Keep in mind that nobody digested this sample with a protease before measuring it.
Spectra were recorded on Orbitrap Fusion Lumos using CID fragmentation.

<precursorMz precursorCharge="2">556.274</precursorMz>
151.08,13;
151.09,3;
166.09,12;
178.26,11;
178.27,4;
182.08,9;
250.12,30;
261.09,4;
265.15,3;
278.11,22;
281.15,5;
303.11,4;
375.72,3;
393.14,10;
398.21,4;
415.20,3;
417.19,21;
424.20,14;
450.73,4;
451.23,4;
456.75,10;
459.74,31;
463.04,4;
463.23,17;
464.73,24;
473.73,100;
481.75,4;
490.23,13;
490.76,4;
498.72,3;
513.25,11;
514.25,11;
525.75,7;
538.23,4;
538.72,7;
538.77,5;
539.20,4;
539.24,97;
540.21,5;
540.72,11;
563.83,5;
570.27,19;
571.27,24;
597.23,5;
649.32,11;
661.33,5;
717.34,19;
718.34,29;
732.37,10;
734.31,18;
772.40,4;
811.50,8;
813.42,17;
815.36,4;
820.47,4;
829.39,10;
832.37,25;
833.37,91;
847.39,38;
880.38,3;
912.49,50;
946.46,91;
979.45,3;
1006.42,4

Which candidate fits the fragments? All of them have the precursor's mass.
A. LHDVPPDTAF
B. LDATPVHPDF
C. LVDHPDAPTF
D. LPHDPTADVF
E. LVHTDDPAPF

Result: D, LPHDPTADVF. How many b and y ions does each candidate match? 3 for A, 3 for B, 3 for C, 10 for D and 3 for E.

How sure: very high
Assignments: 166.09 = y1; 265.15 = y2; 649.32 = y6; 463.23 = b4; 661.33 = b6; 732.37 = b7; 847.39 = b8; 424.20 = b8++; 946.46 = b9; 473.73 = b9++; 829.39 = b8-H2O; 415.20 = b8-H2O++; 464.73 = b9-H2O++
Probable co-eluting peptide: NYDFGPIHM(+15.99)/2 at m/z 555.24, with 278.11 = b2; 303.11 = y2; 393.14 = b3; 513.25 = y4; 540.21 = b4; 570.27 = y5; 597.23 = b5; 717.34 = y6; 832.37 = y7